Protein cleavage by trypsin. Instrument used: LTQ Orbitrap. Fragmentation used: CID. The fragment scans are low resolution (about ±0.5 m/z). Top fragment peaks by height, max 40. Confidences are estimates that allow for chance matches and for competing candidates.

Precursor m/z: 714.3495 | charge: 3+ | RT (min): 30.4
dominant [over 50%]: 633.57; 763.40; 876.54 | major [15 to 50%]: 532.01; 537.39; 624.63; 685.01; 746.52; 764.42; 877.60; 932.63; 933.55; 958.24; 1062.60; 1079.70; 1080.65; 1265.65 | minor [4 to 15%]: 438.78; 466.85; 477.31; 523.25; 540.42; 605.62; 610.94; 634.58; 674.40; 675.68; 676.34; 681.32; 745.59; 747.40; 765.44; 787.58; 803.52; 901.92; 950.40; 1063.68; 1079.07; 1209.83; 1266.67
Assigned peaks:
m/z 477.31: y4
m/z 763.40: y7
m/z 876.54: y8
m/z 438.78: y8 2+
m/z 1062.60: y9
m/z 532.01: y9 2+
m/z 1209.83: y10
m/z 605.62: y10 2+
m/z 746.52: b7
m/z 803.52: b8
m/z 932.63: b9
m/z 466.85: b9 2+
m/z 1079.70: b10
m/z 540.42: b10 2+
m/z 1265.65: b11
m/z 633.57: b11 2+
m/z 958.24: b17 2+
m/z 685.01: b18 3+
m/z 624.63: b11-H2O 2+
m/z 747.40: b7 13C
m/z 764.42: y7 13C
m/z 877.60: y8 13C
m/z 933.55: b9 13C
m/z 1063.68: y9 13C
m/z 1080.65: b10 13C
m/z 1266.67: b11 13C
Interpretation: RGFGSQLGEFWLGNDHIHA, 99%
PTMs: none
Elemental formula: C97H137N29O27
Mass error: +1.3 ppm
Cleavages seen: 9 of 18